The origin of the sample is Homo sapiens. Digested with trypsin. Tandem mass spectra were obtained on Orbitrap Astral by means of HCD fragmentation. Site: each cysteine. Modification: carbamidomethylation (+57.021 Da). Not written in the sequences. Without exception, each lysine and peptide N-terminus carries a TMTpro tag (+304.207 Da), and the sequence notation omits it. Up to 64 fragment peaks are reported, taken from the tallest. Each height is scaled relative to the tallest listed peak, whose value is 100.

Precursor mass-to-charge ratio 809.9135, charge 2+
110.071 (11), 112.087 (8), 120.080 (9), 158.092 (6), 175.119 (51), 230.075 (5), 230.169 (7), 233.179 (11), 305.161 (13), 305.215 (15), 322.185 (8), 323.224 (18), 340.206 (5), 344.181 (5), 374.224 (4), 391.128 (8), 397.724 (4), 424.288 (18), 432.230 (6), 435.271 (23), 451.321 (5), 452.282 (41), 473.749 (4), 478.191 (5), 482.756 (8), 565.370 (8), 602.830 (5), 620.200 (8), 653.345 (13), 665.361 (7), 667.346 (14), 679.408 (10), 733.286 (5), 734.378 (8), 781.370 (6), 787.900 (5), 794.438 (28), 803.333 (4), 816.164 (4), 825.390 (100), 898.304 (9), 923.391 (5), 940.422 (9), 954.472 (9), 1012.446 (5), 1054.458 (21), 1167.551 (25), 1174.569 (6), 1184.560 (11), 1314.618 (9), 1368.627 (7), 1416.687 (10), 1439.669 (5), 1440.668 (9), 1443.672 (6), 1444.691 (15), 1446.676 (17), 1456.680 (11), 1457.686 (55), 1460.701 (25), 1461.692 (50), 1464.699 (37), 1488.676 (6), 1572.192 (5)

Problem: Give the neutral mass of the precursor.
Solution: Evaluating 2 × (m/z − 1.00728) gives 1617.812 Da.

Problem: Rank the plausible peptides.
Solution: FINDCTELFR (0.99)

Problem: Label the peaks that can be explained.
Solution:
112.087 → imm(R-NH3)
120.080 → imm(F)
158.092 → y1-NH3
175.119 → y1
230.075 → internal ND
305.161 → y2-NH3
305.215 → tag ion
322.185 → y2
344.181 → internal TEL
391.128 → internal CTE
424.288 → a1
435.271 → y3
452.282 → b1
565.370 → b2
665.361 → y5
679.408 → b3
794.438 → b4
825.390 → y6
923.391 → y7-NH3
940.422 → y7
954.472 → b5
1054.458 → y8
1167.551 → y9
1184.560 → b7
1444.691 → b9

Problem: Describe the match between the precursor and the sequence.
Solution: The theoretical m/z is 809.9146, which gives an error of -1.3 ppm.

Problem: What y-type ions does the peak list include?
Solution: y1, y2, y3, y5, y6, y7, y8 and y9.

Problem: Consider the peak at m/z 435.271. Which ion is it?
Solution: m/z 435.271 is due to y3, that is, the last 3 residues (LFR), charge 1+.

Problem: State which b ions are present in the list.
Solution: b1, b2, b3, b4, b5, b7 and b9.